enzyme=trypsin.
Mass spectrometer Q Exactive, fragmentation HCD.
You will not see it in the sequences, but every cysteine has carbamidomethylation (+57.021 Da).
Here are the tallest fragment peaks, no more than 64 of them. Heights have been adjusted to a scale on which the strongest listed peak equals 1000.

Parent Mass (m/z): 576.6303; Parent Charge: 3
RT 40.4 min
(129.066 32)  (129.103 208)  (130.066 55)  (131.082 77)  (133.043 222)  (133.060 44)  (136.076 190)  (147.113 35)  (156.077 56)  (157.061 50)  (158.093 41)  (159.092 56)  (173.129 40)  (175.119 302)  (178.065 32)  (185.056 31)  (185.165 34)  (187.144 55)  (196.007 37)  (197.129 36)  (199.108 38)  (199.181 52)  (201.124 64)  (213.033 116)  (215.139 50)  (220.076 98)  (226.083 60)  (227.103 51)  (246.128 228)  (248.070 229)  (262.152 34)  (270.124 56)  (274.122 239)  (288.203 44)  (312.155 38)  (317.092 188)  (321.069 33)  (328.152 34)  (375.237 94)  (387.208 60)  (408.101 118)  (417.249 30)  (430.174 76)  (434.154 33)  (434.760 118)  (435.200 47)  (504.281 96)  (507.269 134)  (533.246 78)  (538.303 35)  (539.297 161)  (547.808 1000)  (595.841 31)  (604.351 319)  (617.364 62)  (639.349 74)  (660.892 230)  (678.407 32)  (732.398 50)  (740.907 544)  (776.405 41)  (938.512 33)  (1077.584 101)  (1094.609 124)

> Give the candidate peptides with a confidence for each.
SCCLIPQ[Deamidated]TVSHRLR [0.95]

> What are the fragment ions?
133.04 is immonium C(cam); 158.09 is y1-17; 173.13 is internal TV-28; 175.12 is y1; 199.11 is internal PQ[Deamidated]-28; 201.12 is internal TV; 220.08 is a2; 227.10 is internal PQ[Deamidated]; 246.13 is internal CL-28; 248.07 is b2; 274.12 is internal CL; 288.20 is y2; 321.07 is internal CC; 328.15 is internal PQ[Deamidated]T; 387.21 is internal CLI; 408.10 is b3; 434.15 is internal CCL; 434.76 is y7^2+; 539.30 is y9-17^2+; 547.81 is y9^2+; 595.84 is y10-17^2+; 604.35 is y10^2+; 660.89 is y11^2+; 732.40 is y12-17^2+; 740.91 is y12^2+; 1077.58 is y9-17; 1094.61 is y9

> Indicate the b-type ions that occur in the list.
b2 and b3.

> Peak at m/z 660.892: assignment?
m/z 660.892 is labelled y11^2+, which refers to the last 11 residues (LIPQTVSHRLR), charge 2+.

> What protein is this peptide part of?
Gamma-crystallin C (CRYGC, P07315), residues 78 to 91.